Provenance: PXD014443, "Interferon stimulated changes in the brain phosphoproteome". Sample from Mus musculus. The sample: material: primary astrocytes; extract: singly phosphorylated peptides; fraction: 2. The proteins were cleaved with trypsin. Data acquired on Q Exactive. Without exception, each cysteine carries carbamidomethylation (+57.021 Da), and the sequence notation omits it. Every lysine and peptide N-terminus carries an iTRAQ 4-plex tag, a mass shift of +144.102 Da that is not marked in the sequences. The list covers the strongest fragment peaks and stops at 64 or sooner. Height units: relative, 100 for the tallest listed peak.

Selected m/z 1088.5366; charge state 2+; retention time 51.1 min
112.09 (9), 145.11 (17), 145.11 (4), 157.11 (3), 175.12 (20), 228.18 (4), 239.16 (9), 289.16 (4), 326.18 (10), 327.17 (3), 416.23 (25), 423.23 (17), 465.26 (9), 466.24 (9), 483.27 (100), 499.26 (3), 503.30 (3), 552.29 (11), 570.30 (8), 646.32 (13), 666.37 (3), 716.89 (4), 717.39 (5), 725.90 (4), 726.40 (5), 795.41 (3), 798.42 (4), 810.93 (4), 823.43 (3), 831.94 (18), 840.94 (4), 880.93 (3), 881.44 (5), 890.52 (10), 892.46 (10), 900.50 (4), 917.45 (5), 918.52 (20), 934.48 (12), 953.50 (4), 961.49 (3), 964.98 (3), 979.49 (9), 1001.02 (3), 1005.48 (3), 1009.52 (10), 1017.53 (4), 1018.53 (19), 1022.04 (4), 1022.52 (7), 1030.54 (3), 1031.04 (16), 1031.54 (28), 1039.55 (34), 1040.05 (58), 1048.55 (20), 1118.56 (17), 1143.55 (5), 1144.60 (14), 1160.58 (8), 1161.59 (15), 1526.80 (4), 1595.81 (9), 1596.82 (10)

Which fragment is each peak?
[(175.12, "y1 +R"), (289.16, "y2 +N"), (483.27, "y4 +PP"), (880.93, "y13(2+)"), (416.23, "b3 +VGD"), (646.32, "b5 +TE"), (918.52, "b6 +K"), (1144.60, "b8 +PE"), (1526.80, "b11 +PER"), (157.11, "y1-18"), (465.26, "y4-18"), (466.24, "y4-17"), (552.29, "y5-98"), (934.48, "y8-98"), (1160.58, "y10-98"), (716.89, "y11-98(2+)"), (831.94, "y13-98(2+)"), (499.26, "b4-18"), (900.50, "b6-18"), (1595.81, "b12-98"), (798.42, "b12-98(2+)"), (890.52, "a6"), (1039.55, "precursor-98(2+)"), (503.30, "TEK internal"), (112.09, "imm. R-17"), (145.11, "intact tag"), (717.39, "y11-98(2+) isotope"), (881.44, "y13(2+) isotope"), (1040.05, "precursor-98(2+) isotope"), (1596.82, "b12-98 isotope")]

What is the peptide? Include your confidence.
VGDTEKPEPERS[Phospho]PPNR [0.99]

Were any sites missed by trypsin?
1, after R11.